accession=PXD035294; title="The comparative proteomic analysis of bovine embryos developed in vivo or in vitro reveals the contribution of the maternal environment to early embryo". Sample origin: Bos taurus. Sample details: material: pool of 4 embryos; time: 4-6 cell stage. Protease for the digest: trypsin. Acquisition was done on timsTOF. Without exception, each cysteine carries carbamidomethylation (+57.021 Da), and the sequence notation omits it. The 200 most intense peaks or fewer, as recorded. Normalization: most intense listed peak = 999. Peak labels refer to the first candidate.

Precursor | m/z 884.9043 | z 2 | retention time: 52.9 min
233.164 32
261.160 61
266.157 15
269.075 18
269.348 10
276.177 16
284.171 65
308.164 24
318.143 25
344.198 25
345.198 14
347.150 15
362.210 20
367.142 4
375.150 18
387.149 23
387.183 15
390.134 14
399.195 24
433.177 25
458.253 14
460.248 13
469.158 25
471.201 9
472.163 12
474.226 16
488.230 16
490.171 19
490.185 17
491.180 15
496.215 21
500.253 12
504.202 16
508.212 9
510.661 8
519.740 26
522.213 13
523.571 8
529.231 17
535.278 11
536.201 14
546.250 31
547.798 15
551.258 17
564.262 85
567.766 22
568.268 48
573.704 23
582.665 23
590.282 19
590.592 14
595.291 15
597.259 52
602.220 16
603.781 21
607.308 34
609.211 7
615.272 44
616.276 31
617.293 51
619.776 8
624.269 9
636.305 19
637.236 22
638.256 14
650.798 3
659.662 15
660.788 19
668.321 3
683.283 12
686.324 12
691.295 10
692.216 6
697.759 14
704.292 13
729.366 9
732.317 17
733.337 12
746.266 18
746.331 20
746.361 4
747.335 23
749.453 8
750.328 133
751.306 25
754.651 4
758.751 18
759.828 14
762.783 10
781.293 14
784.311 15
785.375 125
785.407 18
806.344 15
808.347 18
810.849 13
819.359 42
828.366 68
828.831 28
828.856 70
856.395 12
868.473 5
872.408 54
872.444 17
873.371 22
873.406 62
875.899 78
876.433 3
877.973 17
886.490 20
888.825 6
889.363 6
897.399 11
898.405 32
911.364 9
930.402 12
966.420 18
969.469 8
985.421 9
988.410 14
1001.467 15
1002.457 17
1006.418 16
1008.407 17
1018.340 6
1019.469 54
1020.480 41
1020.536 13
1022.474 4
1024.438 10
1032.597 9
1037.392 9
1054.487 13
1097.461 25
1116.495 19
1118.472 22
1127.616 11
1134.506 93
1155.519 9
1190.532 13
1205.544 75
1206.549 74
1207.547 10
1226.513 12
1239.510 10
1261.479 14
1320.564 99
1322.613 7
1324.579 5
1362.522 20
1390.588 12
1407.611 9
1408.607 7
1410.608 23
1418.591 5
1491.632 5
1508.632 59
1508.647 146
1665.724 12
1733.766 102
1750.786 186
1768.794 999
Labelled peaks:
* 284.17 = y(2) +HK
* 399.20 = y(3) +D
* 615.27 = y(5) +TD
* 785.38 = y(7) +GI
* 872.41 = y(8) +S
* 1019.47 = y(9) +F
* 1134.51 = y(10) +D
* 1205.54 = y(11) +A
* 1320.56 = y(12) +D
* 660.79 = y(12)²⁺
* 1407.61 = y(13) +S
* 1508.65 = y(14) +T
* 828.37 = y(15)²⁺ +F
* 261.16 = b(2) +IF
* 362.21 = b(3) +T
* 564.26 = b(5) +SD
* 750.33 = b(7) +AD
* 897.40 = b(8) +F
* 496.22 = y(4)-H2O
* 597.26 = y(5)-H2O
* 1001.47 = y(9)-H2O
* 1002.46 = y(9)-NH3
* 1116.50 = y(10)-H2O
* 1390.59 = y(13)-NH3
* 1491.63 = y(14)-NH3
* 819.36 = y(15)-H2O²⁺
* 344.20 = b(3)-H2O
* 546.25 = b(5)-H2O
* 617.29 = b(6)-H2O
* 732.32 = b(7)-H2O
* 966.42 = b(9)-H2O
* 233.16 = a(2)
* 875.90 = precursor-H2O²⁺
* 1768.79 = precursor
* 375.15 = int(TSDA)
* 616.28 = y(5)+i
* 1020.48 = y(9)+i
* 1206.55 = y(11)+i
* 1207.55 = y(11)+2i
* 1408.61 = y(13)+i
Likeliest peptide: IFTSDADFSGITDDHK
Conf.: high
Theoretical neutral mass: 1767.7952 Da
Share of listed intensity explained: 56%
Bonds covered: 12 of 15
Observed mass: 1767.794 Da